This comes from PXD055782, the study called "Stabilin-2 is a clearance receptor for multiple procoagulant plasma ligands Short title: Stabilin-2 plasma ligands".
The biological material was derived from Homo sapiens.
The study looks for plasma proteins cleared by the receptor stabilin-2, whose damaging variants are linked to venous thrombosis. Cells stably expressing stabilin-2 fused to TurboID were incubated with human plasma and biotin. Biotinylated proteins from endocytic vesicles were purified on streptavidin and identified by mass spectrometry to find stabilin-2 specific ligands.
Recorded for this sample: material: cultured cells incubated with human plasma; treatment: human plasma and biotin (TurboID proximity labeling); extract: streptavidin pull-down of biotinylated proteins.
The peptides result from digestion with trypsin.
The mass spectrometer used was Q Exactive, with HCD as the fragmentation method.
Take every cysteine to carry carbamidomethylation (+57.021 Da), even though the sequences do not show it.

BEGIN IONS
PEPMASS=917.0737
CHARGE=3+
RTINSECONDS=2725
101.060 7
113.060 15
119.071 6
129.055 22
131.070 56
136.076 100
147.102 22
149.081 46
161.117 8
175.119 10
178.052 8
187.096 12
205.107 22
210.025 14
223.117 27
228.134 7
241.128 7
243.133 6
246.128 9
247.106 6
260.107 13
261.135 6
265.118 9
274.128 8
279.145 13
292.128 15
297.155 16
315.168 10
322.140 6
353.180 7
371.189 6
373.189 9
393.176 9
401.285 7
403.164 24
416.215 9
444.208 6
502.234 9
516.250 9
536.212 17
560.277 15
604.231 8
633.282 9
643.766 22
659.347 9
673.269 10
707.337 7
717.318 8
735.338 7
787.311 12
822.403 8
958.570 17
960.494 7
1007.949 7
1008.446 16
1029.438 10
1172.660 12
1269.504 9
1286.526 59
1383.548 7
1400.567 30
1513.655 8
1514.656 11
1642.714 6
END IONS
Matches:
1. AGYTGDGIVCLEINPCLENHGGCDK 0.90
Mods: only the fixed ones; Formula: C113H177N33O41S3; Theoretical neutral mass: 2748.1942 Da; Mass error: +1.8 ppm; Explained intensity: 47%; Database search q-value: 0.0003; Protein: Stabilin-2 (STAB2, Q8WWQ8); Protein's organism: Homo sapiens; Neutral mass: 2748.199 Da; Stretches of unproven order: A1-Y3, G5-I8, V9-L11, P15-C16, L17-E18, G21-K25
Peak annotations: 136.076 = imm. Y; 292.128 = b3+; 322.140 = internal GYT; 373.189 = internal IVC; 393.176 = b4+; 403.164 = internal CLE; 502.234 = internal VCLE; 516.250 = internal CLEI; 536.212 = y5+; 604.231 = b7-H2O+; 643.766 = y11++; 673.269 = y6+; 707.337 = a8+; 717.318 = b8-H2O+; 735.338 = b8+; 787.311 = y7+; 1007.949 = y17++; 1008.446 = y17++ 13C; 1029.438 = y9+; 1269.504 = y11-NH3+; 1286.526 = y11+; 1383.548 = y12-NH3+; 1400.567 = y12+; 1513.655 = y13+; 1514.656 = y13+ 13C; 1642.714 = y14+